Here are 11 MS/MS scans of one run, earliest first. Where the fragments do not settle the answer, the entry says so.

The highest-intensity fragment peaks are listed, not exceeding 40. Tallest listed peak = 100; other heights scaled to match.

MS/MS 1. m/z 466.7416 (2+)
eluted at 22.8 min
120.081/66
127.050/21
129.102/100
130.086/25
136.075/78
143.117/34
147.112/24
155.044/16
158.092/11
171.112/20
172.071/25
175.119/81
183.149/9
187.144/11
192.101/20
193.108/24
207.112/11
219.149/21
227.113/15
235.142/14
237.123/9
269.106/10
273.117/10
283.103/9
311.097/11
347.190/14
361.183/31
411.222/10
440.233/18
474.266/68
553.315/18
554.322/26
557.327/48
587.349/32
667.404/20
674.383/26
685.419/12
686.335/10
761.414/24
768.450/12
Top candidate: GNSSIIADR (prob. 99%)
Formula: C37H65N13O15
Protein: C-1-tetrahydrofolate synthase, cytoplasmic (Mthfd1, Q922D8)
Protein's organism: Mus musculus
Observed mass: 931.469 Da
Order not fixed by the main ion series: G1-N2, A7-D8
Interpreted peaks:
120.081/66 (?)
127.050/21 (?)
129.102/100 (?)
130.086/25 (?)
136.075/78 (?)
143.117/34 (?)
147.112/24 (?)
155.044/16 (b2-NH3)
158.092/11 (y1-NH3)
171.112/20 (?)
172.071/25 (b2)
175.119/81 (y1)
183.149/9 (?)
187.144/11 (?)
192.101/20 (?)
193.108/24 (?)
207.112/11 (?)
219.149/21 (?)
227.113/15 (?)
235.142/14 (?)
237.123/9 (?)
269.106/10 (?)
273.117/10 (y2-NH3)
283.103/9 (?)
311.097/11 (?)
347.190/14 (?)
361.183/31 (y3)
411.222/10 (?)
440.233/18 (?)
474.266/68 (y4)
553.315/18 (?)
554.322/26 (?)
557.327/48 (?)
587.349/32 (y5)
667.404/20 (?)
674.383/26 (y6)
685.419/12 (?)
686.335/10 (?)
761.414/24 (y7)
768.450/12 (?)

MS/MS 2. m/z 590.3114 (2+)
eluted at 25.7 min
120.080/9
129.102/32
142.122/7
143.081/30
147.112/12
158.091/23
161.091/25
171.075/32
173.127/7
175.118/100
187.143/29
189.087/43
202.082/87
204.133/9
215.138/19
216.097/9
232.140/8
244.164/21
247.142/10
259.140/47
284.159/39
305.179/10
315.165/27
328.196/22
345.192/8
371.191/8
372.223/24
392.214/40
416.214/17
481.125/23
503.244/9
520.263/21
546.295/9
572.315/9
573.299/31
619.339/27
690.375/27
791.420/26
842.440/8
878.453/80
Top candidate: STISTAVQSTGK (prob. 99%)
Formula: C48H86N14O20
Protein: Protein FAM114A2 (Fam114a2, Q8VE88)
Protein's organism: Mus musculus
Observed mass: 1178.608 Da
Order not fixed by the main ion series: S1-T2
Interpreted peaks:
120.080/9 (?)
129.102/32 (y1-H2O)
142.122/7 (?)
143.081/30 (?)
147.112/12 (y1)
158.091/23 (?)
161.091/25 (a2)
171.075/32 (b2-H2O)
173.127/7 (?)
175.118/100 (?)
187.143/29 (?)
189.087/43 (b2)
202.082/87 (?)
204.133/9 (y2)
215.138/19 (?)
216.097/9 (?)
232.140/8 (?)
244.164/21 (?)
247.142/10 (?)
259.140/47 (?)
284.159/39 (b3-H2O)
305.179/10 (y3)
315.165/27 (VQS internal)
328.196/22 (?)
345.192/8 (?)
371.191/8 (b4-H2O)
372.223/24 (?)
392.214/40 (y4)
416.214/17 (VQST internal)
481.125/23 (?)
503.244/9 (y5-NH3)
520.263/21 (y5)
546.295/9 (?)
572.315/9 (?)
573.299/31 (?)
619.339/27 (y6)
690.375/27 (y7)
791.420/26 (y8)
842.440/8 (?)
878.453/80 (y9)

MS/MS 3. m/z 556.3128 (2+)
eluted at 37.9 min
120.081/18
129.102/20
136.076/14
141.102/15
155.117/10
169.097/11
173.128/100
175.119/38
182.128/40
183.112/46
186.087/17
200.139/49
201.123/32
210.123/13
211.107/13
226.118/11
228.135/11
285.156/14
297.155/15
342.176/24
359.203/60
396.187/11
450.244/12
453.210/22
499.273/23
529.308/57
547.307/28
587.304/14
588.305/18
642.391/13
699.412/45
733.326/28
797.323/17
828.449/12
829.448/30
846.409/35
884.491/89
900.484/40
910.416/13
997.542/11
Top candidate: QVGQGIGIPSR (prob. 99%)
Formula: C47H82N16O15
Protein: CCR4-NOT transcription complex subunit 2 (Cnot2, Q8C5L3)
Protein's organism: Mus musculus
Observed mass: 1110.611 Da
Order not fixed by the main ion series: Q1-V2, G7-I8, P9-S10
Interpreted peaks:
120.081/18 (?)
129.102/20 (?)
136.076/14 (?)
141.102/15 (?)
155.117/10 (?)
169.097/11 (?)
173.128/100 (?)
175.119/38 (y1)
182.128/40 (?)
183.112/46 (?)
186.087/17 (GQ internal)
200.139/49 (a2)
201.123/32 (?)
210.123/13 (b2-H2O)
211.107/13 (b2-NH3)
226.118/11 (?)
228.135/11 (b2)
285.156/14 (b3)
297.155/15 (?)
342.176/24 (y3-NH3)
359.203/60 (y3)
396.187/11 (b4-NH3)
450.244/12 (?)
453.210/22 (b5-NH3)
499.273/23 (?)
529.308/57 (y5)
547.307/28 (parent-H2O++)
587.304/14 (?)
588.305/18 (?)
642.391/13 (y6)
699.412/45 (y7)
733.326/28 (?)
797.323/17 (?)
828.449/12 (?)
829.448/30 (?)
846.409/35 (?)
884.491/89 (y9)
900.484/40 (?)
910.416/13 (?)
997.542/11 (?)

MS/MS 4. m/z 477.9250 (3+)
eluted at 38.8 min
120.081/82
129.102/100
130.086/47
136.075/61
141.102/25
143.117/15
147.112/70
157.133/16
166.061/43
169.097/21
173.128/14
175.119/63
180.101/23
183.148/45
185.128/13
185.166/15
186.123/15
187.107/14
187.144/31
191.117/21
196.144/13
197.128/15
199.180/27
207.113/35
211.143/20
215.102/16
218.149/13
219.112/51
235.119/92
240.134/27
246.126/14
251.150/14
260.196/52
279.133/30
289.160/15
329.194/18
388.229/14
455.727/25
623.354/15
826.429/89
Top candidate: GSLLPHPGHNFVR isolated at M+1 (prob. 40%); or DVDVALKSIGEASK (prob. 5%); or anything else (prob. 55%)
Another sequence also explains some of the peaks.
Observed mass: 1430.753 Da (M+1 peak)
Interpreted peaks, taking the likeliest candidate:
120.081/82 (Imm-F)
129.102/100 (?)
130.086/47 (?)
136.075/61 (?)
141.102/25 (?)
143.117/15 (?)
147.112/70 (?)
157.133/16 (?)
166.061/43 (?)
169.097/21 (?)
173.128/14 (?)
175.119/63 (y1)
180.101/23 (?)
183.148/45 (?)
185.128/13 (?)
185.166/15 (?)
186.123/15 (?)
187.107/14 (?)
187.144/31 (?)
191.117/21 (?)
196.144/13 (?)
197.128/15 (?)
199.180/27 (?)
207.113/35 (?)
211.143/20 (?)
215.102/16 (?)
218.149/13 (?)
219.112/51 (?)
235.119/92 (?)
240.134/27 (b3-H2O)
246.126/14 (?)
251.150/14 (?)
260.196/52 (?)
279.133/30 (?)
289.160/15 (?)
329.194/18 (?)
388.229/14 (?)
455.727/25 (?)
623.354/15 (?)
826.429/89 (y7)

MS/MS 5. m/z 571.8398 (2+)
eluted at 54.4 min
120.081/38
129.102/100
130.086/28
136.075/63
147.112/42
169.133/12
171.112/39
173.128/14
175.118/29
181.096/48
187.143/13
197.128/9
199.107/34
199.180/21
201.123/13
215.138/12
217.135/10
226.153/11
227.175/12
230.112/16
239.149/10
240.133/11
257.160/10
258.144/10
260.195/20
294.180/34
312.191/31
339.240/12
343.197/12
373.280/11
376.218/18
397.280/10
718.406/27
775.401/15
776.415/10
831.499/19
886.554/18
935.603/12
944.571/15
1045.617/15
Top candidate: PTLITQLTQK (prob. 99%)
Formula: C51H91N13O16
Protein: Exportin-2 (Cse1l, Q9ERK4)
Protein's organism: Mus musculus
Observed mass: 1141.665 Da
Order not fixed by the main ion series: T5-L7, T8-Q9
Interpreted peaks:
120.081/38 (?)
129.102/100 (y1-H2O)
130.086/28 (y1-NH3)
136.075/63 (?)
147.112/42 (y1)
169.133/12 (?)
171.112/39 (a2)
173.128/14 (?)
175.118/29 (?)
181.096/48 (b2-H2O)
187.143/13 (TL-CO internal)
197.128/9 (TL-H2O internal)
199.107/34 (b2)
199.180/21 (LI-CO internal)
201.123/13 (?)
215.138/12 (TL internal)
217.135/10 (?)
226.153/11 (?)
227.175/12 (LI internal)
230.112/16 (TQ internal)
239.149/10 (?)
240.133/11 (?)
257.160/10 (y2-H2O)
258.144/10 (y2-NH3)
260.195/20 (?)
294.180/34 (b3-H2O)
312.191/31 (b3)
339.240/12 (?)
343.197/12 (ITQ internal)
373.280/11 (?)
376.218/18 (y3)
397.280/10 (?)
718.406/27 (y6)
775.401/15 (?)
776.415/10 (?)
831.499/19 (?)
886.554/18 (?)
935.603/12 (?)
944.571/15 (y8)
1045.617/15 (y9)

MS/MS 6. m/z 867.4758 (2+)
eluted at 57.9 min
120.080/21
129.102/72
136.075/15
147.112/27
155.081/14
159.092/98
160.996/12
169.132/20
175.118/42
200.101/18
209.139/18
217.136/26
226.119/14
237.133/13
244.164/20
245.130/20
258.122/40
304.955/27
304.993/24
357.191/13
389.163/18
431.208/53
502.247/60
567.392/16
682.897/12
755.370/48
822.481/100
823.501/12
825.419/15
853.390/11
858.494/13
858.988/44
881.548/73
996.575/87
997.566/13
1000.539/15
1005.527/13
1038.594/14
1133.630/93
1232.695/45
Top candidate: IMWAVHN(+0.98)GTRPPLIK (prob. 99%)
Formula: C80H128N22O19S
Protein: Mitogen-activated protein kinase kinase kinase 7 (Map3k7, Q62073)
Protein's organism: Mus musculus
Observed mass: 1732.937 Da
Order not fixed by the main ion series: I1-M2, G8-R10, P11-I14
Interpreted peaks:
120.080/21 (?)
129.102/72 (y1-H2O)
136.075/15 (?)
147.112/27 (y1)
155.081/14 (?)
159.092/98 (Imm-W)
160.996/12 (?)
169.132/20 (?)
175.118/42 (?)
200.101/18 (?)
209.139/18 (VH-CO internal)
217.136/26 (a2)
226.119/14 (?)
237.133/13 (VH internal)
244.164/20 (?)
245.130/20 (b2)
258.122/40 (WA internal)
304.955/27 (?)
304.993/24 (?)
357.191/13 (WAV internal)
389.163/18 (MWA internal)
431.208/53 (b3)
502.247/60 (b4)
567.392/16 (y5)
682.897/12 (?)
755.370/48 (?)
822.481/100 (?)
823.501/12 (?)
825.419/15 (?)
853.390/11 (b7)
858.494/13 (?)
858.988/44 (?)
881.548/73 (y8)
996.575/87 (y9)
997.566/13 (?)
1000.539/15 (?)
1005.527/13 (?)
1038.594/14 (?)
1133.630/93 (y10)
1232.695/45 (y11)

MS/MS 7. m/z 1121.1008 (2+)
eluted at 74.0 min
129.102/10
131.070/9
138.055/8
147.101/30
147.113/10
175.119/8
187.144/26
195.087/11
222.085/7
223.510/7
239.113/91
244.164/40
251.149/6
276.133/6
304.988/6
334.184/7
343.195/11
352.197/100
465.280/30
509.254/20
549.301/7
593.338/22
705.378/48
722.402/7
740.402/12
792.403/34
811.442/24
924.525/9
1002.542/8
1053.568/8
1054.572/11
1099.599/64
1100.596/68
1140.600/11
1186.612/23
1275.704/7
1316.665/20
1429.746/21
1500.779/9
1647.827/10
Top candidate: THLLQFALESPPISPVSSTSK isolated at M+2 (prob. 99%)
Formula: C101H163N25O32
Protein: E3 ubiquitin-protein ligase RAD18 (Rad18, Q9QXK2)
Protein's organism: Mus musculus
Observed mass: 2240.187 Da (M+2 peak)
Order not fixed by the main ion series: T1-H2, P12-I13, P15-V16, S17-S20
Interpreted peaks:
129.102/10 (y1-H2O)
131.070/9 (?)
138.055/8 (?)
147.101/30 (?)
147.113/10 (y1)
175.119/8 (?)
187.144/26 (?)
195.087/11 (?)
222.085/7 (?)
223.510/7 (?)
239.113/91 (b2)
244.164/40 (?)
251.149/6 (HL internal)
276.133/6 (QF internal)
304.988/6 (?)
334.184/7 (b3-H2O)
343.195/11 (?)
352.197/100 (b3)
465.280/30 (b4)
509.254/20 (y5)
549.301/7 (?)
593.338/22 (b5)
705.378/48 (y7)
722.402/7 (b6-H2O)
740.402/12 (b6)
792.403/34 (y8)
811.442/24 (b7)
924.525/9 (b8)
1002.542/8 (y10)
1053.568/8 (b9)
1054.572/11 (b9 isotope)
1099.599/64 (y11)
1100.596/68 (y11 isotope)
1140.600/11 (b10)
1186.612/23 (?)
1275.704/7 (?)
1316.665/20 (?)
1429.746/21 (?)
1500.779/9 (?)
1647.827/10 (?)

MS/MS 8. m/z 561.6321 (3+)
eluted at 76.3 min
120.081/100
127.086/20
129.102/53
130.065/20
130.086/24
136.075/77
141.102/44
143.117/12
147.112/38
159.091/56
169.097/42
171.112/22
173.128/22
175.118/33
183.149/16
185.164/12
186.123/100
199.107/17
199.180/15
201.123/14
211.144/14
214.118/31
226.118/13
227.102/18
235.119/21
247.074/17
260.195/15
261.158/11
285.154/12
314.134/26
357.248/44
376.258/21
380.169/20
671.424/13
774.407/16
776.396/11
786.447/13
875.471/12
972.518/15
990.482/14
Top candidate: NVAPTDLWDWKPLK (prob. 99%)
Formula: C80H119N19O21
Protein: Ribonucleoside-diphosphate reductase large subunit (Rrm1, P07742)
Protein's organism: Mus musculus
Observed mass: 1681.874 Da
Order not fixed by the main ion series: N1-V2, P4-L7, W10-K11
Interpreted peaks:
120.081/100 (?)
127.086/20 (?)
129.102/53 (y1-H2O)
130.065/20 (?)
130.086/24 (y1-NH3)
136.075/77 (?)
141.102/44 (?)
143.117/12 (?)
147.112/38 (y1)
159.091/56 (Imm-W)
169.097/42 (?)
171.112/22 (?)
173.128/22 (?)
175.118/33 (?)
183.149/16 (?)
185.164/12 (?)
186.123/100 (a2)
199.107/17 (?)
199.180/15 (?)
201.123/14 (?)
211.144/14 (?)
214.118/31 (b2)
226.118/13 (?)
227.102/18 (?)
235.119/21 (?)
247.074/17 (?)
260.195/15 (y2)
261.158/11 (?)
285.154/12 (b3)
314.134/26 (PTD internal)
357.248/44 (y3)
376.258/21 (?)
380.169/20 (?)
671.424/13 (y5)
774.407/16 (?)
776.396/11 (?)
786.447/13 (y6)
875.471/12 (?)
972.518/15 (y7)
990.482/14 (?)

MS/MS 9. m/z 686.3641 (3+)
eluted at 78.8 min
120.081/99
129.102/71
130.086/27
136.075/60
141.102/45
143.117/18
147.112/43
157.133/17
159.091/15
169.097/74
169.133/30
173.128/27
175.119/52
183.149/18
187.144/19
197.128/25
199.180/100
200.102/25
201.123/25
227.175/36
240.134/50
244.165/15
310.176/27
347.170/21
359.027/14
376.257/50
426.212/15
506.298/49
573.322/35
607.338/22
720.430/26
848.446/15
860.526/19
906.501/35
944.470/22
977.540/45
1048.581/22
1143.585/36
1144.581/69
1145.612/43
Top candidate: AC(+57.02)GERLSLGLSRAQPVQSK (prob. 20%); or IAQPGDHVSVTGIFLPVLR, carrying a calcium ion in place of two protons (+37.947 Da) at an undetermined site (prob. 15%); or anything else (prob. 65%)
Another sequence also explains some of the peaks.
Observed mass: 2056.070 Da
Interpreted peaks, taking the likeliest candidate:
120.081/99 (?)
129.102/71 (y1-H2O)
130.086/27 (y1-NH3)
136.075/60 (?)
141.102/45 (?)
143.117/18 (?)
147.112/43 (y1)
157.133/17 (?)
159.091/15 (?)
169.097/74 (?)
169.133/30 (?)
173.128/27 (?)
175.119/52 (?)
183.149/18 (?)
187.144/19 (?)
197.128/25 (?)
199.180/100 (?)
200.102/25 (?)
201.123/25 (?)
227.175/36 (?)
240.134/50 (?)
244.165/15 (?)
310.176/27 (?)
347.170/21 (?)
359.027/14 (?)
376.257/50 (?)
426.212/15 (?)
506.298/49 (?)
573.322/35 (?)
607.338/22 (?)
720.430/26 (?)
848.446/15 (b16++)
860.526/19 (?)
906.501/35 (?)
944.470/22 (b9)
977.540/45 (?)
1048.581/22 (?)
1143.585/36 (?)
1144.581/69 (b11)
1145.612/43 (?)

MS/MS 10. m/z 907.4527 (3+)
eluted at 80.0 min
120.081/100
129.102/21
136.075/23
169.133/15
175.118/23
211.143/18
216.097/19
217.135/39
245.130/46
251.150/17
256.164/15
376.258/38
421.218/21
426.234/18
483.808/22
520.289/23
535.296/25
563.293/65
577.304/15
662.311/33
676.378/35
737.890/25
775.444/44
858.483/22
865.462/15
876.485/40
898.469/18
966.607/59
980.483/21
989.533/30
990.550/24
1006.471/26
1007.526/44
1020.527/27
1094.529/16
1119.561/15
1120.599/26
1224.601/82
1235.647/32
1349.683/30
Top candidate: AALPSHVVTMLDNFPTNLHPMSQLS (prob. 90%)
Formula: C120H190N32O36S2
Protein: Citrate synthase, mitochondrial (Cs, Q9CZU6)
Protein's organism: Mus musculus
Observed mass: 2719.336 Da
Order not fixed by the main ion series: A1-L3, P4-H6, P15-H19, P20-S25
Interpreted peaks:
120.081/100 (Imm-F)
129.102/21 (?)
136.075/23 (?)
169.133/15 (?)
175.118/23 (?)
211.143/18 (LP internal)
216.097/19 (TN internal)
217.135/39 (ML-CO internal)
245.130/46 (ML internal)
251.150/17 (LH internal)
256.164/15 (b3)
376.258/38 (?)
421.218/21 (PSHV internal)
426.234/18 (PTNL internal)
483.808/22 (?)
520.289/23 (?)
535.296/25 (?)
563.293/65 (PTNLH internal)
577.304/15 (b6)
662.311/33 (y6)
676.378/35 (b7)
737.890/25 (?)
775.444/44 (b8)
858.483/22 (b9-H2O)
865.462/15 (?)
876.485/40 (b9)
898.469/18 (?)
966.607/59 (?)
980.483/21 (?)
989.533/30 (b10-H2O)
990.550/24 (?)
1006.471/26 (?)
1007.526/44 (b10)
1020.527/27 (?)
1094.529/16 (?)
1119.561/15 (?)
1120.599/26 (b11)
1224.601/82 (y11)
1235.647/32 (b12)
1349.683/30 (b13)

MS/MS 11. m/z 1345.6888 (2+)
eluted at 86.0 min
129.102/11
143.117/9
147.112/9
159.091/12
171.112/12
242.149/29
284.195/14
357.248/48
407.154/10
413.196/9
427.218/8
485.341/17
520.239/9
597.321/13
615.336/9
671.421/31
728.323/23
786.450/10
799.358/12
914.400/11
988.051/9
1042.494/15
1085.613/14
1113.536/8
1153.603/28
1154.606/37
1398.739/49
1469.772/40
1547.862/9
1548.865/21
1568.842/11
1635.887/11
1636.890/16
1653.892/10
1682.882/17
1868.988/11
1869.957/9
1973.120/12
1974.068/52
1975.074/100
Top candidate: GILQYDMWNVAPTDLWDWKPLK isolated at M+1 (prob. 90%)
Formula: C128H185N29O33S
Protein: Ribonucleoside-diphosphate reductase large subunit (Rrm1, P07742)
Protein's organism: Mus musculus
Observed mass: 2689.363 Da (M+1 peak)
Order not fixed by the main ion series: G1-I2, Q4-W8, P12-D14, L15-W16, P20-L21
Interpreted peaks:
129.102/11 (y1-H2O)
143.117/9 (a2)
147.112/9 (y1)
159.091/12 (Imm-W)
171.112/12 (b2)
242.149/29 (?)
284.195/14 (b3)
357.248/48 (y3)
407.154/10 (QYD internal)
413.196/9 (?)
427.218/8 (PTDL internal)
485.341/17 (y4)
520.239/9 (LQYD internal)
597.321/13 (?)
615.336/9 (?)
671.421/31 (y5)
728.323/23 (PTDLWD internal)
786.450/10 (y6)
799.358/12 (?)
914.400/11 (?)
988.051/9 (?)
1042.494/15 (?)
1085.613/14 (y8)
1113.536/8 (?)
1153.603/28 (?)
1154.606/37 (?)
1398.739/49 (y11)
1469.772/40 (y12)
1547.862/9 (?)
1548.865/21 (?)
1568.842/11 (y13)
1635.887/11 (?)
1636.890/16 (?)
1653.892/10 (?)
1682.882/17 (y14)
1868.988/11 (?)
1869.957/9 (?)
1973.120/12 (?)
1974.068/52 (?)
1975.074/100 (?)

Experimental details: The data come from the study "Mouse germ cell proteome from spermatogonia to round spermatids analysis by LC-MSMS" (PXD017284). The sample is from Mus musculus. Sample conditions: material: male germ cells; fraction: fraction 5. The peptides result from digestion with trypsin. The spectra come from Q Exactive HF, and fragmentation was by HCD.